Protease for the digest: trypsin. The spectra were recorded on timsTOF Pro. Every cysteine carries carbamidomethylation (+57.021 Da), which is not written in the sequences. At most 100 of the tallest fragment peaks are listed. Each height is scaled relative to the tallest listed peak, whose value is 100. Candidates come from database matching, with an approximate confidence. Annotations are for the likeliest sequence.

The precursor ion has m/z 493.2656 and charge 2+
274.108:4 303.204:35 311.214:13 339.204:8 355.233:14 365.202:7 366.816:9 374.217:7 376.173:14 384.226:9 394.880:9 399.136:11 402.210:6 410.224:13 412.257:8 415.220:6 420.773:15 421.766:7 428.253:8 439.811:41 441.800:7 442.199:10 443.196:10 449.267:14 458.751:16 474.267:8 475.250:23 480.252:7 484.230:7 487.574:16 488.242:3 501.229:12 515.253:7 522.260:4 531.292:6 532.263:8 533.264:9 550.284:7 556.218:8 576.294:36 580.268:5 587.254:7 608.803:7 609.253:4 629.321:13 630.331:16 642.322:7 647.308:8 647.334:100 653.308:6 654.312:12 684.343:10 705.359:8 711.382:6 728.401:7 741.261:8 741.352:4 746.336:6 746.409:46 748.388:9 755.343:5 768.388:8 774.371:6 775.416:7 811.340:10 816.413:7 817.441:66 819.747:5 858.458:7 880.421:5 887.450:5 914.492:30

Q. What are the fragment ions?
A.
303.204: y3 +GVK
475.250: y5 +GD
576.294: y6 +T
647.334: y7 +A
746.409: y8 +V
817.441: y9 +A
914.492: y10 +P
339.204: b4
629.321: y7-H2O
728.401: y8-H2O

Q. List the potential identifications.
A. APAVATGDGVK, secure, 99%